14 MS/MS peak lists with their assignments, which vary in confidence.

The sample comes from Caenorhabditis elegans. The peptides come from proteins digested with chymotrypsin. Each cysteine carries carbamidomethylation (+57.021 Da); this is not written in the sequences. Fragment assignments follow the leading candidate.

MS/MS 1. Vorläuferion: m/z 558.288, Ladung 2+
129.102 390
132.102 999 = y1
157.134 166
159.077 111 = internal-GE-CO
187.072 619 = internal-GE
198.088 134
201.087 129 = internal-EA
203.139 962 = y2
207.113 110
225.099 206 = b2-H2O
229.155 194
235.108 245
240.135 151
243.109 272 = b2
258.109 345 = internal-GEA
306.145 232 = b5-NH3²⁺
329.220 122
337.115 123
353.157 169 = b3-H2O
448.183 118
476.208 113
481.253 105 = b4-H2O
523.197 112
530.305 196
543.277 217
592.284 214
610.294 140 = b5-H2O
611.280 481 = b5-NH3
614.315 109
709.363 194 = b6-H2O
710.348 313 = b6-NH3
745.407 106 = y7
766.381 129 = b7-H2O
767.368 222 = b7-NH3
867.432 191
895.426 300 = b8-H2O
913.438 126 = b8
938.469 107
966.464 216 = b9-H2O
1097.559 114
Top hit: QNQKEVGEAL
Confidence in the match: high
Competing matches: -
Modified residues: none
Monoisotopic mass: 1114.5619 Da
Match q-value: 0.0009
Precursor neutral mass: 1114.561 Da
Residues whose order the peaks leave open: Q1-N2, K4-E8

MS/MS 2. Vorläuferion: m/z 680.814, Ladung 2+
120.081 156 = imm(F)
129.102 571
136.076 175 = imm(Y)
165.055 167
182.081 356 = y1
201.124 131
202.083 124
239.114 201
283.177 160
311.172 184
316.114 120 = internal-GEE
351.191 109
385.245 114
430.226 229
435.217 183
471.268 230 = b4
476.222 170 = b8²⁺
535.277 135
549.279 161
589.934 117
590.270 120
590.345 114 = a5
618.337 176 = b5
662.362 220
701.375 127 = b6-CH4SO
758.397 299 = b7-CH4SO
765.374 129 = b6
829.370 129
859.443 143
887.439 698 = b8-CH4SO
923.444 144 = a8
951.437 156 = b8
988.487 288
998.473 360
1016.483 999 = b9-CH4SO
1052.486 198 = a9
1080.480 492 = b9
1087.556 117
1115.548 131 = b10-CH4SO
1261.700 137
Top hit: ARKDFM(+15.99)GEEVY
Confidence in the match: very high
Competing matches: -
Modified residues: oxidation on M6
Monoisotopic mass: 1359.6129 Da
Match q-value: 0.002
Precursor neutral mass: 1359.613 Da
Residues whose order the peaks leave open: A1-D4, G7-E8

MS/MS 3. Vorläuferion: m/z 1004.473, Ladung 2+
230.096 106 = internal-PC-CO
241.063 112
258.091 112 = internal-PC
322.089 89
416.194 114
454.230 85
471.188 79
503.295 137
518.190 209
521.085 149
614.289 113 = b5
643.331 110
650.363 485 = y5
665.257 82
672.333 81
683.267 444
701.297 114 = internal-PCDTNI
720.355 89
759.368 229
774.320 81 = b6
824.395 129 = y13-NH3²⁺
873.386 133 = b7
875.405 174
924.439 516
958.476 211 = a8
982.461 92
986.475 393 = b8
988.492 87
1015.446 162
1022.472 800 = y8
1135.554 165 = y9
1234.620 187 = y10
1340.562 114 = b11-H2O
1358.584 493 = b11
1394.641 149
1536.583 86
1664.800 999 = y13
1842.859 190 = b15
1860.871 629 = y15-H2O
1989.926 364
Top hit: EVDNRCVIPCDTNIRF
Confidence in the match: high
Competing matches: -
Modified residues: only the fixed ones
Monoisotopic mass: 2006.9302 Da
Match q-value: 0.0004
Precursor neutral mass: 2006.931 Da
Residues whose order the peaks leave open: E1-D3, N4-R5, P9-D11, T12-R15

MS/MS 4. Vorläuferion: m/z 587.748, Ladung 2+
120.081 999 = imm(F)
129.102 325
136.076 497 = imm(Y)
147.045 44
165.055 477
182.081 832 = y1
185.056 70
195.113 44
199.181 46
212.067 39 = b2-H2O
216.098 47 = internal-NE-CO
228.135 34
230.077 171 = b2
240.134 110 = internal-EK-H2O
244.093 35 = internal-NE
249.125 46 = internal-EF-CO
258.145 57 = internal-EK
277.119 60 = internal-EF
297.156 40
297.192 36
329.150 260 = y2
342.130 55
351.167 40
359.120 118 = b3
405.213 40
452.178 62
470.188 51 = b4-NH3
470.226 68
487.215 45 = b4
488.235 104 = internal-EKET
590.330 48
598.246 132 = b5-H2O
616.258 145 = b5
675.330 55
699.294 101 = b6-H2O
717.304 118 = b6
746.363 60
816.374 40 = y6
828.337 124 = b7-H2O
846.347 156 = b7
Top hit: DNEKETEFY
Confidence in the match: very high
Competing matches: -
Modified residues: none
Monoisotopic mass: 1173.4826 Da
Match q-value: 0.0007
Precursor neutral mass: 1173.481 Da
Residues whose order the peaks leave open: D1-N2

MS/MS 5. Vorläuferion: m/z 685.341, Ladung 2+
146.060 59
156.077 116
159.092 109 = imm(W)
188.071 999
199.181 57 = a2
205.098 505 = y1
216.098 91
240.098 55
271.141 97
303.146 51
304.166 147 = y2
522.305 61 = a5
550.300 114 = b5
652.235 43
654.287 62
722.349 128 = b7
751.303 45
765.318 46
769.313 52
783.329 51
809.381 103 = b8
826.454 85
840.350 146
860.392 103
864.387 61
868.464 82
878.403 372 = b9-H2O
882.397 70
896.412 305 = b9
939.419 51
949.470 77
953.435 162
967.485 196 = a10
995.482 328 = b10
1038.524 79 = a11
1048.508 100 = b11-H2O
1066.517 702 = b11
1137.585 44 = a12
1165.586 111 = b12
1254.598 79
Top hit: IIGEHGDSSVAVW
Confidence in the match: very high
Competing matches: -
Modified residues: none
Monoisotopic mass: 1368.6674 Da
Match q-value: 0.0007
Precursor neutral mass: 1368.667 Da
Residues whose order the peaks leave open: I1-H5, G6-D7

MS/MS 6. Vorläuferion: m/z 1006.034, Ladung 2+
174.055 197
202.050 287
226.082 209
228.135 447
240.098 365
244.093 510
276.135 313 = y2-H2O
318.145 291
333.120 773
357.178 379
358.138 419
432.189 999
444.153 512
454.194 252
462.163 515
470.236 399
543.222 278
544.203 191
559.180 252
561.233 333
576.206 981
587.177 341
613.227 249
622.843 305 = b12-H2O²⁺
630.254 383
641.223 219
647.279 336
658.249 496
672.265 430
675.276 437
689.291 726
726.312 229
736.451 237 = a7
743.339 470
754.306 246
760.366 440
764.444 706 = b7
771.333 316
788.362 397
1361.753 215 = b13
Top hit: TGKQVIHPSQVSVVQEQF
Confidence in the match: low
Competing matches: -
Precursor neutral mass: 2010.053 Da

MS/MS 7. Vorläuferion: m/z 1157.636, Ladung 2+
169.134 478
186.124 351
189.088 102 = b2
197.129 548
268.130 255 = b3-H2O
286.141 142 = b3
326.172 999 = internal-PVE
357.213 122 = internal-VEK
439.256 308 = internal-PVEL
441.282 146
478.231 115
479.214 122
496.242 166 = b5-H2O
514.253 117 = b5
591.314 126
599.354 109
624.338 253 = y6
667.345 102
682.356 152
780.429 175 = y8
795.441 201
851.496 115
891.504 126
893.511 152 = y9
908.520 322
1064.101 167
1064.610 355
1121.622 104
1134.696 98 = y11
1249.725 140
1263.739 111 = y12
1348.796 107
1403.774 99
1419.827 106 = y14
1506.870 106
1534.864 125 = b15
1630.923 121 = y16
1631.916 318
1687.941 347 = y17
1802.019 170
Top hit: STPVELGPNGVEKILGVGKVSAY
Confidence in the match: very high
Competing matches: -
Modified residues: none
Monoisotopic mass: 2313.2580 Da
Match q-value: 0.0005
Precursor neutral mass: 2313.257 Da
Residues whose order the peaks leave open: S1-T2, V4-E5, P8-N9, G10-V11, K13-I14, G16-V17, G18-Y23

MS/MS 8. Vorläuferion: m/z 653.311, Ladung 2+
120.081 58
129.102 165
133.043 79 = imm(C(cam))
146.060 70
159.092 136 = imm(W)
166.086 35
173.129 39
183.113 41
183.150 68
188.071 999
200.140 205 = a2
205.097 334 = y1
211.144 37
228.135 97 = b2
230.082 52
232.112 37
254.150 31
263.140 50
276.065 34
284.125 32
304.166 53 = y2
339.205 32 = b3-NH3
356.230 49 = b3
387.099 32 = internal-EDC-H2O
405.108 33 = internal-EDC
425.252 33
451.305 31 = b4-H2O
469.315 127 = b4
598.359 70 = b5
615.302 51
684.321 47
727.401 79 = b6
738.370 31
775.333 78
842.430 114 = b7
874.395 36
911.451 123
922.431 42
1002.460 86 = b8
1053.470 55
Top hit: NLKIEEDCVW
Confidence in the match: very high
Competing matches: -
Modified residues: only the fixed ones
Monoisotopic mass: 1304.6071 Da
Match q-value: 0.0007
Precursor neutral mass: 1304.607 Da
Residues whose order the peaks leave open: N1-L2

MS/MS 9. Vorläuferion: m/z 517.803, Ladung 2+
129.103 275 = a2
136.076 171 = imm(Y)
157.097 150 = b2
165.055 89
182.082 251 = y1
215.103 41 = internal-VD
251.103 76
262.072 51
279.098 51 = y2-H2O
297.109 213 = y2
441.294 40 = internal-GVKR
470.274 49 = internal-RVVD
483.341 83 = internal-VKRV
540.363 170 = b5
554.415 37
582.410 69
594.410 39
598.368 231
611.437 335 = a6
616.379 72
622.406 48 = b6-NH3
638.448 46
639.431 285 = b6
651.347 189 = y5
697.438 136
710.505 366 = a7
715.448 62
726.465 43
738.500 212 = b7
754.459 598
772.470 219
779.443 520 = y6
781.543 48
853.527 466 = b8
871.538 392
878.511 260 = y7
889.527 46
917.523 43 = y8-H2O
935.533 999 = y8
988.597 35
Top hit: VGVKRVVDY
Confidence in the match: very high
Competing matches: -
Modified residues: none
Monoisotopic mass: 1033.5920 Da
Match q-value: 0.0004
Precursor neutral mass: 1033.591 Da
Residues whose order the peaks leave open: none

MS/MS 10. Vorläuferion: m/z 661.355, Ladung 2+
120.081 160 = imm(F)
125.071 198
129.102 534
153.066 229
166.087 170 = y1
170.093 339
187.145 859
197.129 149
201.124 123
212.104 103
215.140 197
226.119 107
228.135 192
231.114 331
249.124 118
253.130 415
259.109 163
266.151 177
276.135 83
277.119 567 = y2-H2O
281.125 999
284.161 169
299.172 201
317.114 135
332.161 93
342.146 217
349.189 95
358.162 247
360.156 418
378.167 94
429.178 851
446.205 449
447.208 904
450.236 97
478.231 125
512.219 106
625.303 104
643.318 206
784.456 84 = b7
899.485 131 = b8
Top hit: KLINSEVDKEF
Confidence in the match: high
Competing matches: -
Modified residues: none
Monoisotopic mass: 1320.6925 Da
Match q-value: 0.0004
Precursor neutral mass: 1320.695 Da
Residues whose order the peaks leave open: K1-V7, K9-E10

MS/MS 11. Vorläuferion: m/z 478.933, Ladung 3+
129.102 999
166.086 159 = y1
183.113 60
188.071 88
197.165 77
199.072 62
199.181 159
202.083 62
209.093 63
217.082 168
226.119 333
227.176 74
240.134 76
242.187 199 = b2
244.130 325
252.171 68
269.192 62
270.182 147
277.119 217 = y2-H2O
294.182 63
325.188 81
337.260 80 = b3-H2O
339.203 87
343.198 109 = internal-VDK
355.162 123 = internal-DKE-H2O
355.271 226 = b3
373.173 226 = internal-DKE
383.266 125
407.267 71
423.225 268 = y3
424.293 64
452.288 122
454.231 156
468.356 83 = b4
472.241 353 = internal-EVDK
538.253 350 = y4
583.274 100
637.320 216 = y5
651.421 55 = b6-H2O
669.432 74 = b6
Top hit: LKLINSEVDKEF
Confidence in the match: very high
Competing matches: -
Modified residues: none
Monoisotopic mass: 1433.7766 Da
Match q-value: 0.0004
Precursor neutral mass: 1433.777 Da
Residues whose order the peaks leave open: L1-K2, N5-S6, K10-E11

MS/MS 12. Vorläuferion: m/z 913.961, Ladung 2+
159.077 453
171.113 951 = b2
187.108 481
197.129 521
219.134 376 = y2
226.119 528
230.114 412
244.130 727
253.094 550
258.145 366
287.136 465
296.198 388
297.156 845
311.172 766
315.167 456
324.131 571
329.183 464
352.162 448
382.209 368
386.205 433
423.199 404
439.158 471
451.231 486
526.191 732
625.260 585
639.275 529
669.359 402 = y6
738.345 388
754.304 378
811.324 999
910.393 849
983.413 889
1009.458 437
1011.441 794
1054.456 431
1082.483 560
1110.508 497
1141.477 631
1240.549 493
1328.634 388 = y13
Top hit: IGVSAATGDLSDAHDVVSL
Confidence in the match: low
Competing matches: -
Precursor neutral mass: 1825.907 Da

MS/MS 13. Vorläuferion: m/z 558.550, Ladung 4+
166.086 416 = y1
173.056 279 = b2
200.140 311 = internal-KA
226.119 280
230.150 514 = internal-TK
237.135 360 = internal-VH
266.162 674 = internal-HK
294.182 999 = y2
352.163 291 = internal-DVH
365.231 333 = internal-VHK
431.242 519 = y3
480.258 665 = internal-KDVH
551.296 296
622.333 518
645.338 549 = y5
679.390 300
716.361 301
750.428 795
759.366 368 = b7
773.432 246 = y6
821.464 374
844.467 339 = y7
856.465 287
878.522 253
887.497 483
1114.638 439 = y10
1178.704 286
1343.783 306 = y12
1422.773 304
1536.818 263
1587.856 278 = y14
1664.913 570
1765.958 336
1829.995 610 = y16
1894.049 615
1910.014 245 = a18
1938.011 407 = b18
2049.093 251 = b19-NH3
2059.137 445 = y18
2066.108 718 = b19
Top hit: GDTKNKDETKAKAAKDVHKF
Confidence in the match: very high
Competing matches: -
Modified residues: none
Monoisotopic mass: 2230.1706 Da
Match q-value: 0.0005
Precursor neutral mass: 2230.171 Da
Residues whose order the peaks leave open: G1-D2, T3-K4, N5-K6, T9-K10, A11-A13, D16-V17

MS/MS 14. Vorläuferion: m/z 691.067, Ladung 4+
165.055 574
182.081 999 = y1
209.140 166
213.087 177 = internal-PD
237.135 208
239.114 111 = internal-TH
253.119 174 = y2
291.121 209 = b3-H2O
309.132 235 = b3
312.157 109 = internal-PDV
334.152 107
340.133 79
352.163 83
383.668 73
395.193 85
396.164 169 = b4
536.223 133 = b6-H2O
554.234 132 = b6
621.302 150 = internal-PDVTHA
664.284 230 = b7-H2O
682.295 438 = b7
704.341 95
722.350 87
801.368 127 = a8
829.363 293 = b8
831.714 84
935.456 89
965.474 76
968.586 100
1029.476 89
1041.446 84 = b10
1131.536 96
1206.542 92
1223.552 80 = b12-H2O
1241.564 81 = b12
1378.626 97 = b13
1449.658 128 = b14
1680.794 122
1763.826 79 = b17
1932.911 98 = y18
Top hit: GNHSGTQFPDVTHATVNKNGTETDAY
Confidence in the match: high
Competing matches: -
Modified residues: none
Monoisotopic mass: 2760.2376 Da
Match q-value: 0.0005
Precursor neutral mass: 2760.239 Da
Residues whose order the peaks leave open: G1-H3, G5-T6, P9-D10, V11-T12, T15-N17, K18-D24